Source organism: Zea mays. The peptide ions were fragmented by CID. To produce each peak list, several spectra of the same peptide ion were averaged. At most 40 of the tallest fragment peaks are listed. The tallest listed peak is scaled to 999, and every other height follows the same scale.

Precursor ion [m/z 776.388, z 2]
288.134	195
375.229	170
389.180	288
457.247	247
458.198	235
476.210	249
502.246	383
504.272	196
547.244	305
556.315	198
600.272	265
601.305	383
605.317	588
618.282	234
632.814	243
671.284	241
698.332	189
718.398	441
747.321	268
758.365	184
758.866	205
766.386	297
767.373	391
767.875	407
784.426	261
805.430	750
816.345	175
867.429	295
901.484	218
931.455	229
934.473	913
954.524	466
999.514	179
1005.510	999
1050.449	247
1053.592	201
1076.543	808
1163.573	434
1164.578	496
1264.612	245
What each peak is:
* 375.229 = y3
* 504.272 = y4
* 605.317 = y5
* 718.398 = y6
* 805.430 = y7
* 934.473 = y8
* 1005.510 = y9
* 1076.543 = y10
* 1163.573 = y11
* 1264.612 = y12
* 632.814 = y12^2+
* 698.332 = y13^2+
* 288.134 = b3
* 389.180 = b4
* 476.210 = b5
* 547.244 = b6
* 618.282 = b7
* 747.321 = b8
* 458.198 = b5-18
* 600.272 = b7-18
* 816.345 = b9-18
* 767.373 = prec-18^2+
* 767.875 = prec-18^2+ iso1
* 1164.578 = y11 iso1
Putative peptide: VGMTSAAESITESLR (prob. 0.99)
PTMs: none
Molecular formula: C63H110N18O25S
Calculated monoisotopic mass: 1550.7610 Da
Matched intensity: 69%
Backbone bonds with an ion: 11 of 14